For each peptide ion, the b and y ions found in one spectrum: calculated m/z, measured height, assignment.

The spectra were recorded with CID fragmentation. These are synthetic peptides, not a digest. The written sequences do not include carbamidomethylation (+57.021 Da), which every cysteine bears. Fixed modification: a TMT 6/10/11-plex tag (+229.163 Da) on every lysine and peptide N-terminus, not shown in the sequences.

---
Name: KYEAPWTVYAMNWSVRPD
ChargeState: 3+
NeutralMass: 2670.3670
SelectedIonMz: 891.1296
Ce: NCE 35
mass: [294.22, 375.75, 387.20, 440.27, 475.79, 486.27, 502.73, 524.32, 573.30, 587.43, 617.36, 619.78, 667.88, 669.32, 717.41, 750.49, 759.38, 798.94, 812.88, 834.46, 861.41, 873.42, 879.53, 899.98, 950.57, 957.01, 961.45, 1004.46, 1042.98, 1047.62, 1050.04, 1075.50, 1093.56, 1143.10, 1221.15, 1233.70, 1238.56, 1334.75, 1337.63, 1433.82, 1438.68, 1596.88, 1624.76, 1721.81, 1792.85]
i: [3, 5, 12, 25, 25, 7, 5, 17, 23, 7, 28, 3, 75, 8, 95, 12, 33, 58, 10, 100, 10, 52, 20, 7, 28, 30, 2, 42, 3, 3, 22, 50, 12, 7, 23, 3, 53, 3, 13, 5, 12, 2, 5, 5, 2]
annotation: ["b(1)^2", "b(2)^2", "y(3)", "b(3)^2", "b(4)^2", "y(4)", "y(8)^2", "b(5)^2", "y(5)", "b(1)", "b(6)^2", "y(10)^2", "b(7)^2", "y(11)^2", "b(8)^2", "b(2)", "y(6)", "b(9)^2", "y(13)^2", "b(10)^2", "y(14)^2", "y(7)", "b(3)", "b(11)^2", "b(4)", "b(12)^2", "y(16)^2", "y(8)", "y(17)^2", "b(5)", "b(13)^2", "y(9)", "b(14)^2", "b(15)^2", "b(16)^2", "b(6)", "y(10)", "b(7)", "y(11)", "b(8)", "y(12)", "b(9)", "y(13)", "y(14)", "y(15)"]

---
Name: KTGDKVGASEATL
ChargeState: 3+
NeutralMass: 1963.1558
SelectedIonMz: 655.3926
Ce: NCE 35
mass: [233.15, 294.22, 430.77, 587.43, 591.30, 609.39, 610.34, 687.44, 688.48, 722.96, 766.47, 831.00, 860.52, 866.51, 917.04, 1104.65]
i: [6, 3, 100, 6, 6, 12, 6, 9, 3, 21, 15, 58, 12, 85, 15, 15]
annotation: ["y(2)", "b(1)^2", "b(4)^2", "b(1)", "y(6)", "b(5)^2", "y(10)^2", "b(7)^2", "b(2)", "b(8)^2", "b(9)^2", "b(10)^2", "b(4)", "b(11)^2", "b(12)^2", "y(9)"]

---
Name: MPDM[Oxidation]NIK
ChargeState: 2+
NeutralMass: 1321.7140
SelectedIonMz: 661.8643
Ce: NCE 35
mass: [361.21, 376.28, 481.76, 573.29, 603.40, 750.44, 947.45, 962.52]
i: [41, 18, 24, 100, 6, 53, 6, 47]
annotation: ["b(1)", "y(1)", "y(6)^2", "b(3)", "y(3)", "y(4)", "b(6)", "y(6)"]

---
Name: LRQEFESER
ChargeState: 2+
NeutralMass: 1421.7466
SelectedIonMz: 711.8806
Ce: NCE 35
mass: [304.16, 343.25, 378.73, 391.19, 398.68, 452.27, 499.36, 516.79, 520.24, 540.76, 560.30, 624.82, 627.41, 667.30, 756.46, 796.35, 903.52, 924.41, 1032.57, 1080.51, 1119.60, 1248.64]
i: [3, 8, 5, 67, 3, 3, 20, 20, 4, 17, 8, 7, 12, 80, 57, 9, 9, 24, 82, 3, 7, 100]
annotation: ["y(2)", "b(1)", "b(4)^2", "y(3)", "y(6)^2", "b(5)^2", "b(2)", "b(6)^2", "y(4)", "y(8)^2", "b(7)^2", "b(8)^2", "b(3)", "y(5)", "b(4)", "y(6)", "b(5)", "y(7)", "b(6)", "y(8)", "b(7)", "b(8)"]

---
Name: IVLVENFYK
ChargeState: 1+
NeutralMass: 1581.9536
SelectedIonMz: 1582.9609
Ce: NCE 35
mass: [442.32, 539.34, 555.41, 654.48, 686.41, 783.52, 800.45, 897.56, 929.49, 1028.56, 1044.63, 1141.65, 1207.69, 1240.71]
i: [5, 21, 33, 42, 24, 57, 59, 63, 44, 31, 100, 46, 68, 59]
annotation: ["b(2)", "y(2)", "b(3)", "b(4)", "y(3)", "b(5)", "y(4)", "b(6)", "y(5)", "y(6)", "b(7)", "y(7)", "b(8)", "y(8)"]

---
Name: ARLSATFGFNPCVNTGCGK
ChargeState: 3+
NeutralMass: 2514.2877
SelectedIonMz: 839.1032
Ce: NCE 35
mass: [301.21, 329.22, 376.28, 415.26, 433.30, 457.31, 488.79, 517.30, 562.77, 570.39, 590.84, 593.33, 611.30, 647.86, 650.35, 657.42, 668.32, 696.39, 728.46, 741.86, 751.40, 770.37, 776.40, 825.93, 865.44, 882.96, 894.42, 929.94, 933.48, 961.99, 964.51, 973.46, 976.58, 1030.00, 1033.60, 1042.01, 1070.52, 1108.05, 1124.54, 1180.67, 1221.59, 1294.71, 1335.63, 1391.76, 1650.86]
i: [3, 3, 18, 4, 23, 5, 4, 10, 6, 1, 17, 17, 42, 100, 55, 8, 17, 17, 6, 5, 41, 6, 54, 31, 72, 47, 3, 3, 40, 10, 26, 4, 10, 4, 12, 9, 9, 6, 10, 42, 37, 45, 5, 3, 3]
annotation: ["b(1)", "b(4)^2", "y(1)", "b(6)^2", "y(2)", "b(2)", "b(7)^2", "b(8)^2", "y(8)^2", "b(3)", "b(9)^2", "y(3)", "y(9)^2", "b(10)^2", "y(4)", "b(4)", "y(10)^2", "b(11)^2", "b(5)", "y(11)^2", "y(5)", "y(12)^2", "b(12)^2", "b(13)^2", "y(6)", "b(14)^2", "y(14)^2", "y(15)^2", "b(15)^2", "b(16)^2", "y(7)", "y(16)^2", "b(7)", "y(17)^2", "b(8)", "b(17)^2", "b(18)^2", "y(18)^2", "y(8)", "b(9)", "y(9)", "b(10)", "y(10)", "b(11)", "b(13)"]

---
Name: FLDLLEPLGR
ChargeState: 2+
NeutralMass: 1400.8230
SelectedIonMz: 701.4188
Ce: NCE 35
mass: [232.14, 377.24, 442.28, 456.76, 490.32, 571.32, 605.35, 684.40, 718.43, 797.49, 831.52, 912.51, 960.56, 1025.60, 1057.61, 1170.70, 1227.72]
i: [1, 16, 71, 13, 11, 8, 100, 9, 15, 88, 21, 15, 77, 18, 1, 5, 5]
annotation: ["y(2)", "b(1)", "y(4)", "y(8)^2", "b(2)", "y(5)", "b(3)", "y(6)", "b(4)", "y(7)", "b(5)", "y(8)", "b(6)", "y(9)", "b(7)", "b(8)", "b(9)"]

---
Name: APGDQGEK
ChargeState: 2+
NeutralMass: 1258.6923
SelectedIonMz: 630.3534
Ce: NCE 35
mass: [301.21, 376.28, 398.26, 431.73, 455.28, 480.25, 505.32, 562.34, 570.31, 690.40, 698.37, 755.39, 805.43, 862.45, 884.43, 959.50]
i: [41, 35, 2, 1, 3, 56, 7, 14, 89, 67, 5, 2, 6, 4, 14, 100]
annotation: ["b(1)", "y(1)", "b(2)", "y(6)^2", "b(3)", "y(7)^2", "y(2)", "y(3)", "b(4)", "y(4)", "b(5)", "b(6)", "y(5)", "y(6)", "b(7)", "y(7)"]

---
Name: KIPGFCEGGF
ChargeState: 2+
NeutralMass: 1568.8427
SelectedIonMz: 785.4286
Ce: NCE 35
mass: [280.13, 409.17, 501.33, 569.20, 581.35, 587.43, 645.87, 674.38, 700.51, 702.89, 716.27, 773.29, 854.59, 870.35, 983.43, 1001.65, 1161.69, 1290.73]
i: [1, 1, 9, 5, 22, 60, 86, 50, 69, 100, 7, 4, 5, 74, 14, 13, 3, 2]
annotation: ["y(3)", "y(4)", "b(5)^2", "y(5)", "b(6)^2", "b(1)", "b(7)^2", "b(8)^2", "b(2)", "b(9)^2", "y(6)", "y(7)", "b(4)", "y(8)", "y(9)", "b(5)", "b(6)", "b(7)"]

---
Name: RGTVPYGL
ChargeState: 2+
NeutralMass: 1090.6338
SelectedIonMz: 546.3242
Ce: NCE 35
mass: [189.12, 322.21, 352.19, 370.73, 386.27, 443.29, 449.24, 452.27, 480.78, 643.41, 649.36, 706.38, 740.46, 903.52, 960.55]
i: [8, 13, 11, 72, 10, 6, 85, 100, 77, 97, 11, 7, 20, 21, 10]
annotation: ["y(2)", "b(4)^2", "y(3)", "b(5)^2", "b(1)", "b(2)", "y(4)", "b(6)^2", "b(7)^2", "b(4)", "y(6)", "y(7)", "b(5)", "b(6)", "b(7)"]

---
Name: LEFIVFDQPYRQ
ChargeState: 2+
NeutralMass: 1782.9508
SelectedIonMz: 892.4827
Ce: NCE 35
mass: [303.18, 343.25, 466.24, 472.30, 563.29, 619.37, 656.84, 691.35, 732.45, 806.38, 819.45, 831.52, 953.45, 978.59, 1052.52, 1093.61, 1165.60, 1221.67, 1312.67, 1441.71, 1481.79]
i: [1, 7, 1, 14, 13, 16, 26, 69, 27, 6, 54, 23, 10, 9, 13, 100, 8, 10, 13, 9, 2]
annotation: ["y(2)", "b(1)", "y(3)", "b(2)", "y(4)", "b(3)", "y(10)^2", "y(5)", "b(4)", "y(6)", "b(11)^2", "b(5)", "y(7)", "b(6)", "y(8)", "b(7)", "y(9)", "b(8)", "y(10)", "y(11)", "b(10)"]